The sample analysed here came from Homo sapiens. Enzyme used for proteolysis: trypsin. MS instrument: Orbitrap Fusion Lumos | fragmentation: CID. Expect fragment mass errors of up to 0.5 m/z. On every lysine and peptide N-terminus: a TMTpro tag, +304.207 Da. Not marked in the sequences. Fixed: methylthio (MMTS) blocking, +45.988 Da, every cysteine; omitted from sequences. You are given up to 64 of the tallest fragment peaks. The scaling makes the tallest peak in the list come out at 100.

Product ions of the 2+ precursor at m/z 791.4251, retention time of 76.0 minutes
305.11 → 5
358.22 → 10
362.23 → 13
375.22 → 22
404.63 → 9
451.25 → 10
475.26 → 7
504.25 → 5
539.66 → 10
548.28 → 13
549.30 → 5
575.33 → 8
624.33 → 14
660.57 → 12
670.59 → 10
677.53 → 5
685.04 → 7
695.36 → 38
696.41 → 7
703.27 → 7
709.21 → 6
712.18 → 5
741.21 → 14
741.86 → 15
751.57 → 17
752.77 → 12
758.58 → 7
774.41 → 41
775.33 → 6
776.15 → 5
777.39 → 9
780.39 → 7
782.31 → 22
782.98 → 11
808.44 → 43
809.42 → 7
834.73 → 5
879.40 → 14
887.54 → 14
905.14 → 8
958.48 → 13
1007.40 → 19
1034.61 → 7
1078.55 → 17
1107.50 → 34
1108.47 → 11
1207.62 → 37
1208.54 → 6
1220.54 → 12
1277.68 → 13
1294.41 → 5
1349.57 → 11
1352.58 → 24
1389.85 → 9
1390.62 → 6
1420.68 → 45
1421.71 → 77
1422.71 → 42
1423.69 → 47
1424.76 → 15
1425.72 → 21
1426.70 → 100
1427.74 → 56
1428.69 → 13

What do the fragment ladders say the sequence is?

A precursor at m/z 791.4251 with charge 2+ means a neutral mass of 1580.836 Da.

y series, read from the C-terminus, starting from water plus a proton (19.018):
y ion 375.22: +356.20 = an open gap
y ion 504.25: +129.03 = E
y ion 575.33: +71.08 = A
y ion 703.27: +127.94 = Q
y ion 774.41: +71.14 = A
y ion 887.54: +113.13 = L/I
y ion 958.48: +70.94 = A
y ion 1107.50: +149.02 = C(+45.99)
y ion 1220.54: +113.04 = L/I
Last y ion to MH+: 361.30 = G with the terminal +304.21

b ladder from the N-terminus, baseline proton = 1.007:
b1 362.23: +361.22 = G with the terminal +304.21
b2 475.26: +113.03 = L/I
b3 624.33: +149.07 = C(+45.99)
b4 695.36: +71.03 = A
b5 808.44: +113.08 = L/I
b6 879.40: +70.96 = A
b7 1007.40: +128.00 = Q
b8 1078.55: +71.15 = A
b9 1207.62: +129.07 = E
Final b -> MH+ less water: 356.21 = an open gap

What the steps support is GLCALAQAE[gap 356.20]; they leave the rest open. Any L could be I.

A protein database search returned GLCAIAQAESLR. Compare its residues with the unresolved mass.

SLR weighs 356.217, for the gap of 356.20.
Its calculated mass is 1580.834 Da, and the precursor gives 1580.836.

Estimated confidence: 0.99
Labelled peaks:
- 358.22: y3-NH3
- 362.23: b1
- 375.22: y3
- 475.26: b2
- 504.25: y4
- 575.33: y5
- 624.33: b3
- 695.36: b4
- 696.41: b4+i
- 703.27: y6
- 774.41: y7
- 775.33: y7+i
- 780.39: a5
- 782.31: p-H2O²⁺
- 808.44: b5
- 809.42: b5+i
- 879.40: b6
- 887.54: y8
- 958.48: y9
- 1007.40: b7
- 1078.55: b8
- 1107.50: y10
- 1108.47: y10+i
- 1207.62: b9
- 1208.54: b9+i
- 1220.54: y11
- 1277.68: b10-NH3